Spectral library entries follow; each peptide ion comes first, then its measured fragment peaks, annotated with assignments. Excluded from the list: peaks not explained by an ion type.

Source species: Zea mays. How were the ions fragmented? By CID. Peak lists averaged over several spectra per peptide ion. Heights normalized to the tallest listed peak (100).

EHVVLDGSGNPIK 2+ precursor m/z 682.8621
249.091	44	b2-H2O
267.106	42	b2
348.158	17	b3-H2O
357.243	26	y3
366.170	70	b3
447.226	23	b4-H2O
465.241	55	b4
578.321	20	b5
615.333	11	y6
618.331	39	y12²⁺
672.357	35	y7
673.845	70	precursor-H2O²⁺
675.333	30	b6-H2O
693.348	12	b6
787.382	81	y8
876.414	34	b9-H2O
883.443	5	y9-NH3
900.463	100	y9
990.438	6	b10-H2O
999.528	100	y10
1008.459	17	b10
1098.597	67	y11
Confidence in the match: 99%